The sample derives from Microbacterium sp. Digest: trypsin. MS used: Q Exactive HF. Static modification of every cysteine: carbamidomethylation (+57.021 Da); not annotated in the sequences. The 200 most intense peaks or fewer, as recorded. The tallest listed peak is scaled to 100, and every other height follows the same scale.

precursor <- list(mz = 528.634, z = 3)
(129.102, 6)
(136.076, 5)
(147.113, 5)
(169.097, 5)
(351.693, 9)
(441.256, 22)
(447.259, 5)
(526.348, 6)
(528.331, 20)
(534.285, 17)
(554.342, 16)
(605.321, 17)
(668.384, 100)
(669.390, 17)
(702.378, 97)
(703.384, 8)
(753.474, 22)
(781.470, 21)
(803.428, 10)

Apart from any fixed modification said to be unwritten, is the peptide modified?
No.

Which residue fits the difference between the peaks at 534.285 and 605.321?
The residue mass of alanine (A) is 71.037, which matches the gap of 71.036.

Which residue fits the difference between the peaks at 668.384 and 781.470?
The gap is 113.086, which matches leucine or isoleucine (L/I), residue mass 113.084.

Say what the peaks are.
m/z 147.11: y1+
m/z 447.26: y5+
m/z 534.29: y6+
m/z 605.32: y7+
m/z 702.38: y8+
m/z 351.69: y8++
m/z 803.43: y9+
m/z 441.26: b5+
m/z 554.34: b6+
m/z 668.38: b7+
m/z 781.47: b8+
m/z 129.10: y1-H2O+
m/z 526.35: a6+
m/z 753.47: a8+
m/z 169.10: internal-PA
m/z 669.39: b7+ M+1
m/z 703.38: y8+ M+1

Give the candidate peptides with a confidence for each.
ARAAAINITPASTGAAK
Probability: 0.99

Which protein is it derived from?
Type I glyceraldehyde-3-phosphate dehydrogenase (gap, A0ACD4B9X8, Microbacterium maritypicum), residues 199 to 215.

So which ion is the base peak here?
The ion at m/z 668.384 is b7+, corresponding to the first 7 residues (ARAAAIN), charge 1+.

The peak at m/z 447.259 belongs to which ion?
m/z 447.259 is identified as y5+, representing the last 5 residues (TGAAK), charge 1+.